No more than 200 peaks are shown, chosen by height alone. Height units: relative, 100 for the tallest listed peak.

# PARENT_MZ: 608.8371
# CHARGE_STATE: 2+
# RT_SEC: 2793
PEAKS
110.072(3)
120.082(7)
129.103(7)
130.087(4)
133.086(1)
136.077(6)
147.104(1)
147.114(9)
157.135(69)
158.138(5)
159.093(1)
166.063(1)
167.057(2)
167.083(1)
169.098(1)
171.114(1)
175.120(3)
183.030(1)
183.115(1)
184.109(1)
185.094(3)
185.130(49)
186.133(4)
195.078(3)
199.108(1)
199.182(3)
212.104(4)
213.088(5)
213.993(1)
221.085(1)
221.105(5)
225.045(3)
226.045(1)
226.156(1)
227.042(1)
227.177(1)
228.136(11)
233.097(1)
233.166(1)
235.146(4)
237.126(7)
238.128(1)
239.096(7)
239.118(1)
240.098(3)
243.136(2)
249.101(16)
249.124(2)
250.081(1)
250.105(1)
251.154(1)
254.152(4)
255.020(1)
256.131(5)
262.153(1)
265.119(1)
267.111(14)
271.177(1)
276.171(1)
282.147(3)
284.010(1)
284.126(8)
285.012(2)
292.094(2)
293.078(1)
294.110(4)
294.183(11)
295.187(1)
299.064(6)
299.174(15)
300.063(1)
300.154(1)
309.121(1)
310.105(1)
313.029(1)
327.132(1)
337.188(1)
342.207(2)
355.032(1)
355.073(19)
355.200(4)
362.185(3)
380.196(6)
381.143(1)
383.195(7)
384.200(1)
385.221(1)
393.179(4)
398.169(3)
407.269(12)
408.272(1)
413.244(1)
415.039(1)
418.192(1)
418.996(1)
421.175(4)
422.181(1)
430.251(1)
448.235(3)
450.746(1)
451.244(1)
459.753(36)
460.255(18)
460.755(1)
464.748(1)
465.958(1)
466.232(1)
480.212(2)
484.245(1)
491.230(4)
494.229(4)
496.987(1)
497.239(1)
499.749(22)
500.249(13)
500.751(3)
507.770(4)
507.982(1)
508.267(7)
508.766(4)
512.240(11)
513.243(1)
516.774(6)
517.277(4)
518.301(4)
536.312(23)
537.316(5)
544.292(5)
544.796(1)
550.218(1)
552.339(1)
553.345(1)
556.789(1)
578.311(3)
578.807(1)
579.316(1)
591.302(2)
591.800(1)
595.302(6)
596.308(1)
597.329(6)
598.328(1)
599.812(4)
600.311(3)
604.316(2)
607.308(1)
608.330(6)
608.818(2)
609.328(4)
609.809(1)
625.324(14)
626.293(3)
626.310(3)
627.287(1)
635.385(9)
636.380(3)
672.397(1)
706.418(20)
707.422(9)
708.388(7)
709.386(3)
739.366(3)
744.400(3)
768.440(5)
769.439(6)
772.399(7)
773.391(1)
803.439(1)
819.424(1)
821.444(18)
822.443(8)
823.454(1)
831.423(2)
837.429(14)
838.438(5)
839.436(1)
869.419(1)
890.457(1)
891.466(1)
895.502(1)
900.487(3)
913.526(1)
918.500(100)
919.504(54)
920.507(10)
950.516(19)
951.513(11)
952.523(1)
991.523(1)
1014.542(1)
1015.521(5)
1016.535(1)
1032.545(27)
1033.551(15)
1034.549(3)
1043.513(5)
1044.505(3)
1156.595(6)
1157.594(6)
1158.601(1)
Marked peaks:
y1 +K 147.11
y2 +F 294.18
y3 +L 407.27
y4 +E 536.31
y5 +V 635.39
y6 +A 706.42
y7 +D 821.44
y8 +P 918.50
y8(2+) 459.75
y9 +N 1032.55
y9(2+) 516.77
b2 +AL 185.13
b3 +N 299.17
y1-H2O 129.10
y1-NH3 130.09
y2-H2O 276.17
y4-H2O 518.30
y7-H2O 803.44
y8-H2O 900.49
y8-H2O(2+) 450.75
y9-H2O 1014.54
y9-NH3 1015.52
y9-H2O(2+) 507.77
y9-NH3(2+) 508.27
b3-NH3 282.15
b5-NH3 494.23
a2 157.14
a3 271.18
AV internal 171.11
NP-CO internal 184.11
PD-CO internal 185.09
NP internal 212.10
PD internal 213.09
LN internal 228.14
EL internal 243.14
PDA internal 284.13
NPD internal 327.13
VEL internal 342.21
PDAV internal 383.20
NPDA internal 398.17
AVEL internal 413.24
PDAVE internal 512.24
PDAVEL internal 625.32
F immonium 120.08
a2 iso1 158.14
b2 iso1 186.13
y2 iso1 295.19
PDAV internal iso1 384.20
y3 iso1 408.27
y8-H2O(2+) iso1 451.24
y8(2+) iso1 460.26
y8(2+) iso2 460.76
y9-NH3(2+) iso1 508.77
PDAVE internal iso1 513.24
y9(2+) iso1 517.28
y4 iso1 537.32
y6 iso1 707.42
y7 iso1 822.44
y7 iso2 823.45
y8 iso1 919.50
y8 iso2 920.51
y9 iso1 1033.55
y9 iso2 1034.55
Leading candidate: ALNPDAVELFK
Confidence: confident
PTMs: none | Molecular formula: C56H89N13O17 | Calculated monoisotopic mass: 1215.6499 Da | Protein match: Ubiquitin-associated domain-containing protein 1 (UBAC1, Q9BSL1) | Residues: 168-178 | Taxon: Homo sapiens | Precursor neutral mass: 1215.660 Da | Order not fixed by the main ion series: A1-L2

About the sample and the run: In terms of species, the sample is from Homo sapiens. The method of fragmentation was HCD.